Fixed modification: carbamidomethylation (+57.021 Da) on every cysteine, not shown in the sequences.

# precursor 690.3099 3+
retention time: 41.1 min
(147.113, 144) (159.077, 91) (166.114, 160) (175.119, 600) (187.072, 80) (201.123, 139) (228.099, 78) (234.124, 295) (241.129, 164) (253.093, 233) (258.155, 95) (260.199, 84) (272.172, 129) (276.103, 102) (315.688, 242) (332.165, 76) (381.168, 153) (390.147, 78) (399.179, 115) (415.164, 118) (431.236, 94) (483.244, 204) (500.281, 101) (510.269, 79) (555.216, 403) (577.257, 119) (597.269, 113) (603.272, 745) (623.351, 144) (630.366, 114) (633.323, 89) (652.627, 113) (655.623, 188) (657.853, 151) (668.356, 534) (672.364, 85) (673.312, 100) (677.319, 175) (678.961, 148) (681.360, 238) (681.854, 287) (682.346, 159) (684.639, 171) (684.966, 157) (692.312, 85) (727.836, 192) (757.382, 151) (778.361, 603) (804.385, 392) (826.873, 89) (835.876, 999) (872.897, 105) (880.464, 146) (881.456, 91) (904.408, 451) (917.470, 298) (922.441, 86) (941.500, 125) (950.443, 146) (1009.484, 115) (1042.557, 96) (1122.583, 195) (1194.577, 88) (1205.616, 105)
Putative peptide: NFHDTTGAMEGYDAVERR (confidence 0.99)
Modifications: none
Formula: C86H129N27O31S
Monoisotopic mass: 2067.9069 Da
Precursor error: +0.5 ppm
Intensity explained: 43%
Backbone bonds with an ion: 9 of 17
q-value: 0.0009
Measured neutral mass: 2067.908 Da
Fragment matches:
y1 175.119
y2^2 166.114
y5 630.366
y5^2 315.688
y8^2 483.244
y12^2 677.319
y13^2 727.836
y14^2 778.361
y15^2 835.876
y16^2 904.408
y16^3 603.272
b3 399.179
y15-18^2 826.873
b3-18 381.168
a2 234.124
parent-17^3 684.639
Probable second peptide in the scan: TRLEQEIATYR (2+, m/z 690.37): b2 258.155, b4 500.281, y4 510.269, y5 623.351, b6 757.382, b8 941.500, b9 1042.557, y9 1122.583, b10 1205.616

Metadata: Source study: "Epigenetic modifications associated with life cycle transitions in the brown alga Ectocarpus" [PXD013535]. The sample derives from Ectocarpus siliculosus. Conditions of this sample: strain: Ec32; material: histones from isolated nuclei; extract: acid-extracted histones, SDS-PAGE gel band, protease digest. Digest: trypsin. Instrument: Q Exactive HF-X (fragmentation by HCD).